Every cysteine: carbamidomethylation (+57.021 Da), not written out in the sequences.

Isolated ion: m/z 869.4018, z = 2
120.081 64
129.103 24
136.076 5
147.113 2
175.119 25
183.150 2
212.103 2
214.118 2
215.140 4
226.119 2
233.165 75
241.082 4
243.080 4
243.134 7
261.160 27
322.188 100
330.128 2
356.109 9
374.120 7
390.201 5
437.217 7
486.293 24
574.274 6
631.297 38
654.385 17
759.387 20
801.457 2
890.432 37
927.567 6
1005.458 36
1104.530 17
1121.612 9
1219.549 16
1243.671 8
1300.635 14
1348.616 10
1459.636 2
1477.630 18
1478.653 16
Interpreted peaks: 175.119 y1 +R, 322.188 y2 +F, 437.217 y3 +D, 574.274 y4 +H, 631.297 y5 +G, 759.387 y6 +K, 890.432 y7 +M, 1005.458 y8 +D, 1104.530 y9 +V, 1219.549 y10 +D, 1348.616 y11 +E, 1477.630 y12 +E, 261.160 b2 +FL, 390.201 b3 +E, 1459.636 y12-H2O, 233.165 a2, 215.140 int LE-CO, 243.134 int LE, 330.128 int DVD, 356.109 int EED-H2O, 374.120 int EED, 120.081 Imm-F
Suggested sequence: FLEEDVDMKGHDFR (prob. 0.99)
PTMs: none
Matched intensity: 79%
Cleavages seen: 12 of 13
Organism: Arabidopsis thaliana
Precursor neutral mass: 1736.789 Da
Residues whose order the peaks leave open: F1-L2

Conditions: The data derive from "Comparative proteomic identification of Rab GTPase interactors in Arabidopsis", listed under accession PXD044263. In terms of species, the sample is from Arabidopsis thaliana. Recorded for this sample: strain: Col-0; material: roots; treatment: naphthyl acetic acid; dose: 5 µM; time: 3 days after treatment (17 days growth); medium: 0.3x Murashige and Skoog, 1% sucrose, liquid; extract: anti-GFP co-immunoprecipitation of crosslinked microsomes. Digestion: trypsin. Instrument for these spectra: Q Exactive.